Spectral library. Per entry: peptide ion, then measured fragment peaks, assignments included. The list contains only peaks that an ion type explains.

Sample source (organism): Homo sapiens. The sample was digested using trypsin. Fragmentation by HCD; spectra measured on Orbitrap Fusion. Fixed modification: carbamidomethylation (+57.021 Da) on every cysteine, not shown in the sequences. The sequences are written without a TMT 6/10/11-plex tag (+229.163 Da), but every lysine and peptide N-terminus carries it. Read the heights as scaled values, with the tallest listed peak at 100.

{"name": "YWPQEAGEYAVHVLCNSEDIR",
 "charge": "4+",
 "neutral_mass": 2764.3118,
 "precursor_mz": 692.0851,
 "mzs": [136.075, 159.076, 159.091, 175.119, 187.070, 209.139, 226.118, 230.170, 235.107, 237.134, 258.108, 271.175, 288.203, 308.170, 336.203, 350.135, 355.161, 365.238, 393.233, 421.171, 471.234, 551.318, 579.311, 619.302, 621.796, 733.347, 776.423, 804.421, 893.378, 933.464, 1006.462, 1105.529, 1225.568, 1242.587, 1341.649, 1412.699],
 "intensities": [19.6, 2.7, 6.2, 13.4, 8.8, 13.1, 23.0, 15.5, 4.3, 15.2, 9.5, 3.0, 62.1, 5.2, 2.8, 11.0, 7.3, 8.6, 50.0, 7.2, 3.1, 17.0, 100.0, 4.1, 7.7, 5.6, 4.3, 16.2, 14.3, 5.9, 36.3, 26.0, 2.7, 26.8, 6.7, 3.5],
 "label": ["imm. Y", "int GE-CO", "imm. W", "y1", "int GE", "int VH-CO", "int PQ", "whole tag", "int YA", "int VH", "int QE", "y2-NH3", "y2", "int AVH", "int VHV", "int GEY", "int PQE", "a1", "b1", "int AGEY", "int YAVH", "a2", "b2", "y5", "y10++", "y6", "a4", "b4", "y7", "b5", "y8", "y9", "y10-NH3", "y10", "y11", "y12"]}
Probability: 0.99

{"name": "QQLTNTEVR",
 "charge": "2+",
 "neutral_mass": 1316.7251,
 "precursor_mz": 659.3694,
 "mzs": [158.092, 175.118, 198.087, 216.097, 230.170, 257.160, 274.186, 330.233, 358.226, 458.286, 486.285, 504.284, 571.375, 599.367, 601.283, 618.316, 650.360, 650.858, 672.425, 682.410, 700.419, 719.365, 814.455, 832.454, 915.515, 943.484, 960.505, 1016.559, 1027.522, 1044.550, 1143.604],
 "intensities": [21.1, 82.6, 7.2, 10.4, 71.6, 15.8, 100.0, 24.7, 44.1, 7.9, 41.4, 4.9, 5.5, 26.5, 4.7, 8.2, 11.8, 14.0, 4.8, 6.5, 27.2, 12.7, 26.0, 11.9, 16.0, 5.2, 32.5, 11.7, 8.7, 41.9, 10.4],
 "label": ["y1-NH3", "y1", "int TN-H2O", "int TN", "whole tag", "y2-NH3", "y2", "a1", "b1", "a2", "b2", "y4", "a3", "b3", "y5-NH3", "y5", "prec-H2O++", "prec-NH3++", "a4", "b4-H2O", "b4", "y6", "b5", "y7", "b6", "y8-NH3", "y8", "a7", "b7-NH3", "b7", "b8"]}
Probability: 0.99

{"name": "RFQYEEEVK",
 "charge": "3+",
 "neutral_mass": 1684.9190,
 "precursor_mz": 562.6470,
 "mzs": [120.080, 136.075, 193.640, 230.170, 293.113, 322.688, 331.202, 376.275, 475.344, 477.255, 516.313, 533.339, 541.773, 556.640, 604.385, 606.295, 644.372, 661.395, 733.428, 807.430, 862.470, 936.480, 953.495],
 "intensities": [11.3, 65.5, 13.0, 100.0, 7.9, 9.2, 10.5, 85.8, 41.7, 17.1, 13.6, 27.8, 25.0, 10.6, 31.3, 32.8, 39.5, 8.8, 24.3, 21.3, 9.8, 7.5, 7.0],
 "label": ["imm. F", "imm. Y", "b1++", "whole tag", "int YE", "b3-NH3++", "b3++", "y1", "y2", "b5++", "b2-NH3", "b2", "b6++", "prec-H2O+++", "y3", "b7++", "b3-NH3", "b3", "y4", "b4-NH3", "y5", "b5-NH3", "b5"]}
Probability: 0.99